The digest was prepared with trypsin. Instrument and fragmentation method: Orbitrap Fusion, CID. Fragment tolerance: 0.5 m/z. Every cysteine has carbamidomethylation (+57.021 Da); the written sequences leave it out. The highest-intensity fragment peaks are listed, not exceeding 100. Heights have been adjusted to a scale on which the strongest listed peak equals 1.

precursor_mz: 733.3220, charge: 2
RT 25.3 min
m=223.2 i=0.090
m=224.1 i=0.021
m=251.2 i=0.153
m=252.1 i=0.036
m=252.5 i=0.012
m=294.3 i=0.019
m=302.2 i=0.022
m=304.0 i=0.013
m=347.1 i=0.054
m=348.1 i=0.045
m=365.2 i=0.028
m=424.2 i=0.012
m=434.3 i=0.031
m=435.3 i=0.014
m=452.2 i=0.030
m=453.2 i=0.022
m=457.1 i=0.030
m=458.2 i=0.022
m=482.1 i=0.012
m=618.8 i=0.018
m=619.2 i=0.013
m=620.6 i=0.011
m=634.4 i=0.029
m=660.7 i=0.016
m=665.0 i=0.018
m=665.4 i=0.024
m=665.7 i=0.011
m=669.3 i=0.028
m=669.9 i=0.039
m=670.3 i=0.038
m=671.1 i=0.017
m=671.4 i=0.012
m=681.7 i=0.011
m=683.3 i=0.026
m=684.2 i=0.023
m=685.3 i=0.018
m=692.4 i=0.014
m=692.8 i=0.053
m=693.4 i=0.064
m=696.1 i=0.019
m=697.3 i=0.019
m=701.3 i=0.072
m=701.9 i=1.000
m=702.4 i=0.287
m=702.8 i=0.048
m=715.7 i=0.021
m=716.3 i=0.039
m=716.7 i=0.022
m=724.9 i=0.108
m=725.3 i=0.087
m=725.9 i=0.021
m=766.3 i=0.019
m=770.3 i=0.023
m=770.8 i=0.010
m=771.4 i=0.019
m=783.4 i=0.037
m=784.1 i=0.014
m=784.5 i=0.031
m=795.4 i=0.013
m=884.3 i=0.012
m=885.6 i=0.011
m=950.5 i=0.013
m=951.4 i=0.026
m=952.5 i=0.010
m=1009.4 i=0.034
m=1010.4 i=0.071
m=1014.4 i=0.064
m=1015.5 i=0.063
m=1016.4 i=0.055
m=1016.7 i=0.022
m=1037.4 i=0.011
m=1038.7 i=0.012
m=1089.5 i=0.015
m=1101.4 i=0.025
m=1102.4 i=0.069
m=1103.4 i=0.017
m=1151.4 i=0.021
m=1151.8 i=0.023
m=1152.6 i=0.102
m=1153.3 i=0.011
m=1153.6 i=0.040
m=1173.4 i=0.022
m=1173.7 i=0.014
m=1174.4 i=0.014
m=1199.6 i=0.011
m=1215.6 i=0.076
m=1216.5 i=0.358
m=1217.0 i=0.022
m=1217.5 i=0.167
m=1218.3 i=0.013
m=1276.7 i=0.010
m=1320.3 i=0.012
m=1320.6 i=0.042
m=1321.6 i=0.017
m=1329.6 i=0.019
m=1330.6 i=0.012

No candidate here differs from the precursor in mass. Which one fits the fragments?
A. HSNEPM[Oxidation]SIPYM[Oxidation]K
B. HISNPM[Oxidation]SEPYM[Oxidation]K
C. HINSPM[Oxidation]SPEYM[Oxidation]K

Option C.

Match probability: 99%
Fragment matches:
223.2 → a2
251.2 → b2
347.1 → b3-H2O
365.2 → b3
434.3 → b4-H2O
452.2 → b4
457.1 → y3
683.3 → y5
725.3 → precursor-NH3^2
770.3 → y6
783.4 → b7
1009.4 → b9
1014.4 → y8
1101.4 → y9
1215.6 → y10